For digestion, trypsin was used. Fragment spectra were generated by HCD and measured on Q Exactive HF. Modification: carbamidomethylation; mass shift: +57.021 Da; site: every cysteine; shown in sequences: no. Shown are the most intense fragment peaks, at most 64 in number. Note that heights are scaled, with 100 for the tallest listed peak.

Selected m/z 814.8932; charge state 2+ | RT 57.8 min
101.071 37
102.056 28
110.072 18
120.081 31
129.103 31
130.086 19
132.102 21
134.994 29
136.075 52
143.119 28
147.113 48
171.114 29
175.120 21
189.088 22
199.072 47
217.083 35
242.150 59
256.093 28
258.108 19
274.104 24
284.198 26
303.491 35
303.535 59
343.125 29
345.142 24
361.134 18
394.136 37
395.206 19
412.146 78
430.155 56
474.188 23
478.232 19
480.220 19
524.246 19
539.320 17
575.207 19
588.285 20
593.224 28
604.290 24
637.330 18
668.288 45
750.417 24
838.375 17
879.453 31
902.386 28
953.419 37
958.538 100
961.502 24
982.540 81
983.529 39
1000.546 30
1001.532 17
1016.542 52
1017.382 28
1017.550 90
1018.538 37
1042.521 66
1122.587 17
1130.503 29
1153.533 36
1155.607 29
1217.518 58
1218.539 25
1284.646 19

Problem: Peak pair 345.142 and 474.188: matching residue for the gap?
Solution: Difference 129.046, in line with glutamate (E) (residue mass 129.043).

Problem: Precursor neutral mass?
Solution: Applying (m/z − 1.00728) × 2 yields 1627.772 Da.

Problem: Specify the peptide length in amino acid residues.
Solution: The peptide has 13 residues.

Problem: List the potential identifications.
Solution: SEQELYELLEYGR
Assignment confidence: 99%

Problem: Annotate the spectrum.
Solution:
- 101.071: immonium Q
- 102.056: immonium E
- 136.075: immonium Y
- 175.120: y1
- 189.088: a2
- 199.072: b2-H2O
- 217.083: b2
- 345.142: b3
- 395.206: y3
- 474.188: b4
- 524.246: y4
- 637.330: y5
- 750.417: y6
- 879.453: y7
- 1042.521: y8
- 1155.607: y9
- 1284.646: y10

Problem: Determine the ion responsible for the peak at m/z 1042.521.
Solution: Identity of m/z 1042.521: y8 - the last 8 residues (YELLEYGR), charge 1+.